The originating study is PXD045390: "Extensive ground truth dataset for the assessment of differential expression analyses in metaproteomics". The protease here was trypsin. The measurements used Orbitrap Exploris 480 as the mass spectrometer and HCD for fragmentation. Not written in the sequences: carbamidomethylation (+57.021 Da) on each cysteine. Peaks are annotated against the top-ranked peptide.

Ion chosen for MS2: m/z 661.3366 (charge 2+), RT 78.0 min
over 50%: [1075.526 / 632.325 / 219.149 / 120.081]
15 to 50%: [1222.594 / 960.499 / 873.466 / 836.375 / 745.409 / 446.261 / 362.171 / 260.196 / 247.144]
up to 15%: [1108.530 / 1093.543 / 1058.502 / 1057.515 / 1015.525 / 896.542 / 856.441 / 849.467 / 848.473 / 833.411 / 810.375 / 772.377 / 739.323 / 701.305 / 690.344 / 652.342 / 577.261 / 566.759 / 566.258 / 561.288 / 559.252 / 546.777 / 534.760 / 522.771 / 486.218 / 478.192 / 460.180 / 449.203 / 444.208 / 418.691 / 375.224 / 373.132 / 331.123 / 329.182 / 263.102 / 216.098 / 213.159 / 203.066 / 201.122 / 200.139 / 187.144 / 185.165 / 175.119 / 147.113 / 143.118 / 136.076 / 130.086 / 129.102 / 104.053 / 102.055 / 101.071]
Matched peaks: {"147.113": "y1", "260.196": "y2", "375.224": "y3", "446.261": "y4", "561.288": "y5", "632.325": "y6", "745.409": "y7", "873.466": "y8", "960.499": "y9", "1075.526": "y10", "1222.594": "y11", "247.144": "b2", "362.171": "b3", "449.203": "b4", "577.261": "b5", "690.344": "b6", "129.102": "y1-H2O", "130.086": "y1-NH3", "856.441": "y8-NH3", "1057.515": "y10-H2O", "1058.502": "y10-NH3", "559.252": "b5-H2O", "219.149": "a2", "203.066": "internal DS", "216.098": "internal SQ", "263.102": "internal FD", "329.182": "internal SQI", "331.123": "internal DSQ", "373.132": "internal ADAD", "444.208": "internal DSQI", "478.192": "internal FDSQ", "101.071": "Imm-Q", "120.081": "Imm-F"}
Assignment: VFDSQIADADLK
Match probability: 0.99
Molecular formula: C58H92N14O21
Calculated monoisotopic mass: 1320.6561 Da
Explained intensity: 76%
Backbone bonds with an ion: 11 of 11
Measured neutral mass: 1320.659 Da